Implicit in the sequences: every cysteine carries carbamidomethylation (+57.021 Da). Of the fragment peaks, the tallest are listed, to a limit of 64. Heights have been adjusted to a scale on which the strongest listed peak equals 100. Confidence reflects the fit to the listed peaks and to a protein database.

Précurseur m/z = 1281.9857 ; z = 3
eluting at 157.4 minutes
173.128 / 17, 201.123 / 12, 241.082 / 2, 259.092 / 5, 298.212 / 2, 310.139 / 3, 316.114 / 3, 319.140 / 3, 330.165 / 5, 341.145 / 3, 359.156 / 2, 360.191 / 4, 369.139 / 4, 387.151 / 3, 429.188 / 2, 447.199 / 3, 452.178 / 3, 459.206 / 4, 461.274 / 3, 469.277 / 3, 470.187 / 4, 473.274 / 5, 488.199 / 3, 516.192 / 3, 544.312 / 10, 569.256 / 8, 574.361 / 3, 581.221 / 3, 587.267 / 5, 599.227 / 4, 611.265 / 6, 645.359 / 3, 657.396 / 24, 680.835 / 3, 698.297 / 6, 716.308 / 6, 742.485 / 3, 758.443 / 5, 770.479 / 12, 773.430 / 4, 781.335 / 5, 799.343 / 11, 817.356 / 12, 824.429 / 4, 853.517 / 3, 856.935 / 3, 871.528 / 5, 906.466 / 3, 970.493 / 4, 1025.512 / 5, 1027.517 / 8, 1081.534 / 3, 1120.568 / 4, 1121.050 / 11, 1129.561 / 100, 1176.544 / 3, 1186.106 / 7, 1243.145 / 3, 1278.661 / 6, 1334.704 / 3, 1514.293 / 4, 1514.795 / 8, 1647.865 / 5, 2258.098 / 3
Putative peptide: TVEEGAETPVYLALLPPDATEPQGQLVHDKVVQNW [90%]
Modified residues: none | Molecular formula: C173H267N43O56 | Calculated mass: 3842.9367 Da | Protein: Carbonyl reductase [NADPH] 3 (CBR3, O75828) | Protein positions: 243-277 | Taxon: Homo sapiens | Precursor neutral mass: 3842.935 Da | Order taken from the database: T1-V2, G5-A6, P9-Y11, L12-L14, P16-E21, P22-V27, H28-D29, K30-V32, N34-W35
Peak identities: 173.128 a(2); 201.123 b(2); 241.082 int. EE-H2O; 259.092 int. EE; 298.212 int. LAL; 310.139 int. PPD; 316.114 int. EEG; 319.140 y(2); 330.165 b(3); 359.156 int. GAET; 360.191 int. PVY; 387.151 int. EEGA; 429.188 y(3)-H2O; 447.199 y(3); 459.206 b(4); 461.274 int. YLAL; 473.274 int. PVYL; 544.312 int. PVYLA; 569.256 b(6)-H2O; 587.267 b(6); 611.265 int. PPDATE; 657.396 int. PVYLAL; 698.297 b(7)-H2O; 716.308 b(7); 773.430 y(6); 799.343 b(8)-H2O; 817.356 b(8); 824.429 y(14) 2+; 1025.512 y(8); 1120.568 y(20)-H2O 2+; 1121.050 y(20)-NH3 2+; 1129.561 y(20) 2+; 1176.544 b(11); 1186.106 y(21) 2+; 1334.704 y(24) 2+; 1514.293 y(27) 2+; 1514.795 y(27) 2+ isotope; 1647.865 y(14); 2258.098 y(20)

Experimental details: Organism: Homo sapiens. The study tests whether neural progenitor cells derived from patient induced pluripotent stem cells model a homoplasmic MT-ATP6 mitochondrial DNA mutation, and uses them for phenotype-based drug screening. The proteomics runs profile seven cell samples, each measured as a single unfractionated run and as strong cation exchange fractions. The sample: method: strong cation exchange fractionation; extract: strong cation exchange peptide fraction; fraction: SCX fraction 4. The fragments were produced by HCD.